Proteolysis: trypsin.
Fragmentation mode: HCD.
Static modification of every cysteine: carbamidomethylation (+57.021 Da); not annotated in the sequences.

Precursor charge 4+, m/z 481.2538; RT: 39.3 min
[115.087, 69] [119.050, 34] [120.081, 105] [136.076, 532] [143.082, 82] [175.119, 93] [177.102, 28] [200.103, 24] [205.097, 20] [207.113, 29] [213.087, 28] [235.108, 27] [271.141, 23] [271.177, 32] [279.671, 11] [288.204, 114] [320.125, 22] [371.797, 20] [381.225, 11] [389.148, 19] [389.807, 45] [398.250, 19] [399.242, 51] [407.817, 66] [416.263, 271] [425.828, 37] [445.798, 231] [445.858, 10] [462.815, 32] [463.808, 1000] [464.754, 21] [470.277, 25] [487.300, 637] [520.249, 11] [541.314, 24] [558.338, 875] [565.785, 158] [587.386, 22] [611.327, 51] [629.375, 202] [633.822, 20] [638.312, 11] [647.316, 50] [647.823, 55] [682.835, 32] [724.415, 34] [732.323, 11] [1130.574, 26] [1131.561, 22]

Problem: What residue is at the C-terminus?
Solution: Arginine, symbol R.

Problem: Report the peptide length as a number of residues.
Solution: The peptide is 17 residues long.

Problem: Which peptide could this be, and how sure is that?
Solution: RKNPDLGFSDYAAAQLR
Estimated probability: 99%

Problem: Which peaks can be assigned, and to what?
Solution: 115.087 is AA-28 internal, 120.081 is immonium F, 136.076 is immonium Y, 143.082 is AA internal, 175.119 is y1, 177.102 is GF-28 internal, 200.103 is AQ internal, 205.097 is GF internal, 207.113 is FS-28 internal, 213.087 is PD internal, 235.108 is FS internal, 271.141 is AAQ internal, 271.177 is y2-17, 279.671 is y5^2, 288.204 is y2, 398.250 is y3-18, 416.263 is y3, 464.754 is b8^2, 470.277 is y4-17, 487.300 is y4, 541.314 is y5-17, 558.338 is y5, 565.785 is b10^2, 611.327 is b5, 629.375 is y6, 638.312 is b11-18^2, 647.316 is b11^2, 647.823 is y12-17^2, 682.835 is b12^2, 724.415 is b6

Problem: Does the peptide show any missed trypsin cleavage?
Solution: 2; cleavage was missed after R1 and K2.

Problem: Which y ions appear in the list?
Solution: y1, y2, y3, y4, y5 and y6.

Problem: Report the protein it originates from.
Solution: Pre-mRNA-splicing factor SYF2 (SYF2, O95926), residues 117 to 133.